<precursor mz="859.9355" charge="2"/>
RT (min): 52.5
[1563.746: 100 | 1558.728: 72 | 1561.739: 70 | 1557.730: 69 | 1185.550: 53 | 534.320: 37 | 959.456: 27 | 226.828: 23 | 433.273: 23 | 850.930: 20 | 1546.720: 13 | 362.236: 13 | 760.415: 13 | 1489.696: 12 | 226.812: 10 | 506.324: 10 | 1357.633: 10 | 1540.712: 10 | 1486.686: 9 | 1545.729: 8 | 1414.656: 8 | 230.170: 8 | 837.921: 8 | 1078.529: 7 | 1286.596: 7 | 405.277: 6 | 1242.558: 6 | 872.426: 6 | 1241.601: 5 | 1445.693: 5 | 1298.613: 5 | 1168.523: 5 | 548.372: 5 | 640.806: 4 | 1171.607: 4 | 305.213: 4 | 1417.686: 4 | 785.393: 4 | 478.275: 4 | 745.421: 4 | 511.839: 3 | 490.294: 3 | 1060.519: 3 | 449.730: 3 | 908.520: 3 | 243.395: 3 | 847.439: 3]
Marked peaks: 1185.55 y11, 534.32 b3, 959.46 y9, 433.27 b2, 850.93 prec-H2O 2+, 362.24 b1, 760.42 b5, 506.32 a3, 1357.63 y13, 1078.53 b9, 1286.60 y12, 405.28 a2, 872.43 y8, 1241.60 b10, 1445.69 b12, 1298.61 b11, 1168.52 y11-NH3, 305.21 whole tag, 1417.69 a12, 785.39 y7, 478.28 y4, 1060.52 b9-H2O, 847.44 b6
Likeliest peptide: [+304.2071]-GATPESSGSYGFVR (prob. 0.99)
Modifications: a TMTpro tag on the N-terminus; Monoisotopic mass: 1717.8596 Da; Backbone bonds with an ion: 10 of 13; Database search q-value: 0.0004; Residues whose order the peaks leave open: P4-E5, G8-S9, V13-R14

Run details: The proteins were cleaved with trypsin. Acquisition was done on Orbitrap Fusion Lumos.